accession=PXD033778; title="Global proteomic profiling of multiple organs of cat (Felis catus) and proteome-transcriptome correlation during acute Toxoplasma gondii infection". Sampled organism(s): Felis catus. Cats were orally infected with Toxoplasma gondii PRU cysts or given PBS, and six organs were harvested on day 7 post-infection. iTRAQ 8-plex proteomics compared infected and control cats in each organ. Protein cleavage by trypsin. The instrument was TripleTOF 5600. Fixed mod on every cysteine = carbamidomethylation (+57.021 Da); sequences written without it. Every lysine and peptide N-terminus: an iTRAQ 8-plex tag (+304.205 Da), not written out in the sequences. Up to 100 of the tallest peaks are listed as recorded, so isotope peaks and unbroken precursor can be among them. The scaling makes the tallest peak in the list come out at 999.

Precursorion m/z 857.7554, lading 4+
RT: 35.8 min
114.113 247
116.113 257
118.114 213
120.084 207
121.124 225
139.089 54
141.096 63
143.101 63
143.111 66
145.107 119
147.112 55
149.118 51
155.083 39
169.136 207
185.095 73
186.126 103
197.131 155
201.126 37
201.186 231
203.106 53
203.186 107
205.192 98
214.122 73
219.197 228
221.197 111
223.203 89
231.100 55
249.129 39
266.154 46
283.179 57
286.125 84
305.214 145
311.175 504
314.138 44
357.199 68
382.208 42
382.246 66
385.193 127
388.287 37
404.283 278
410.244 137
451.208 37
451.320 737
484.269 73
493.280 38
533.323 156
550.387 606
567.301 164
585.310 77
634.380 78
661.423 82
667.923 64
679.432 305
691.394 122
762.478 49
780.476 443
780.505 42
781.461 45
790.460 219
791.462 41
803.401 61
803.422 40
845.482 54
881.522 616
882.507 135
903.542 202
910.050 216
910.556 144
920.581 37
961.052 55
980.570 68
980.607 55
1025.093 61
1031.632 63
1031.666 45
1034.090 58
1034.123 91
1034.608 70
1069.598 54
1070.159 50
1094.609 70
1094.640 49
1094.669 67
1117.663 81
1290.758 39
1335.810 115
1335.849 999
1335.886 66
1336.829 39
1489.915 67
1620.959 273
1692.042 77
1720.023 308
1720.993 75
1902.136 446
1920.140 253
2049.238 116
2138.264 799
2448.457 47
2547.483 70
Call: VETGVLKPGMVVTFAPVNVTTEVK, probability 99%
Modified residues: only the fixed ones; Calculated monoisotopic mass: 3426.9928 Da; Source protein: Elongation factor 1-alpha 1 (EEF1A1, Q66RN5); Location: 267-290; Protein's organism: Felis catus; Measured neutral mass: 3426.992 Da
Annotation: 114.113 is reporter ion, 116.113 is reporter ion, 118.114 is reporter ion, 155.083 is int PG, 197.131 is int PV, 231.100 is int ET, 305.214 is cleaved tag, 382.208 is int APVN, 385.193 is int PGMV, 404.283 is b1, 451.320 is y1, 533.323 is b2, 550.387 is y2, 585.310 is int PGMVVT, 634.380 is b3, 661.423 is y3-H2O, 679.432 is y3, 691.394 is b4, 762.478 is y4-H2O, 780.476 is y4, 790.460 is b5, 791.462 is b5 isotope, 881.522 is y5, 903.542 is b6, 910.050 is b12++, 910.556 is b12++ isotope, 961.052 is y15-H2O++, 980.607 is y6, 1025.093 is b14-H2O++, 1034.123 is b14++, 1094.640 is y7, 1290.758 is y9, 1335.849 is b7, 1489.915 is b9, 1620.959 is b10, 1692.042 is a11, 1720.023 is b11, 1902.136 is b13-H2O, 1920.140 is b13, 2049.238 is b14-H2O, 2138.264 is b15, 2448.457 is b18, 2547.483 is b19